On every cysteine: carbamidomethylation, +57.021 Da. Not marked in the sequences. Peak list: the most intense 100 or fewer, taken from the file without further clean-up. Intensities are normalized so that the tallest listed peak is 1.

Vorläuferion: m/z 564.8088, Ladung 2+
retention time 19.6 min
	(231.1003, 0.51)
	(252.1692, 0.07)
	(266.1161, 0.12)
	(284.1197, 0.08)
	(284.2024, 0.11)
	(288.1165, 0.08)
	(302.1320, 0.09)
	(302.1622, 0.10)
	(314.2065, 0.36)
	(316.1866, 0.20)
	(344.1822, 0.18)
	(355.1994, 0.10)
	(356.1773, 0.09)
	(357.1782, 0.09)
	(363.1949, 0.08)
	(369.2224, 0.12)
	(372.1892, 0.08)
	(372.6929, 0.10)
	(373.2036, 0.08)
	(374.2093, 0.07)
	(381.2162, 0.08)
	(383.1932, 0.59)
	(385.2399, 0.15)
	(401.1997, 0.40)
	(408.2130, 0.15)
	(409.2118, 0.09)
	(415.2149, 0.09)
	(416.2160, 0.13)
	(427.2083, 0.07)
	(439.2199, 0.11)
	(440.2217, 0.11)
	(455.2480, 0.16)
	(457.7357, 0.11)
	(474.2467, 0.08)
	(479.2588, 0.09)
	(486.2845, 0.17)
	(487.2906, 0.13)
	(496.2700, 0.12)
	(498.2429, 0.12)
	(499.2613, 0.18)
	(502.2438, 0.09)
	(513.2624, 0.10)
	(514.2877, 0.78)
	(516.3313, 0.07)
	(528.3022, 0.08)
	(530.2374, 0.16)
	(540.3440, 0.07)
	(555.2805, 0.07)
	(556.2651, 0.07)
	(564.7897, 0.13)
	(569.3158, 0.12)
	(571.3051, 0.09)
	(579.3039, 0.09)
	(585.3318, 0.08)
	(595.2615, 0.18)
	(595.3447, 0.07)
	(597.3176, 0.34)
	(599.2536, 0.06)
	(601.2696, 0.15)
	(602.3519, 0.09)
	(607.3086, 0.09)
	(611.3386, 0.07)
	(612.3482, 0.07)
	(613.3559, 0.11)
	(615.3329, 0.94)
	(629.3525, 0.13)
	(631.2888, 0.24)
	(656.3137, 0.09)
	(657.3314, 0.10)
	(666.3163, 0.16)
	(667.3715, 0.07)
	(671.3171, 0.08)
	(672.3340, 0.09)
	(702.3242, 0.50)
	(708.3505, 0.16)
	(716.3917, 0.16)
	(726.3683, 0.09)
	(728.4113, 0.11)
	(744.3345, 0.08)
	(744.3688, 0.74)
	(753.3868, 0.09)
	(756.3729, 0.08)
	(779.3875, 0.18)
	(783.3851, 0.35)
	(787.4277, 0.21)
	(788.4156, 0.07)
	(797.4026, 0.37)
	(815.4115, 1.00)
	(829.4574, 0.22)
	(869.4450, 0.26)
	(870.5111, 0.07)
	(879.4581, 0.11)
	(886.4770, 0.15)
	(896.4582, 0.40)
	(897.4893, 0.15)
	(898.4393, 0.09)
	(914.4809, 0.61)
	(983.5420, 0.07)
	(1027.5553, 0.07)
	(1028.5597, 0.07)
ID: unidentified
Neutral mass: 1127.603 Da

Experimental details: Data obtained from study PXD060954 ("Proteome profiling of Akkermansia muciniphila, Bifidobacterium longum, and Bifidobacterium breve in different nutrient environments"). Taxon: Akkermansia muciniphila ATCC BAA-835. Experimental condition: strain: ATCC BAA-835; treatment: monoculture; medium: BHI base medium; material: cell pellet; time: 24 h. Proteolysis: trypsin. Data acquired on timsTOF Pro.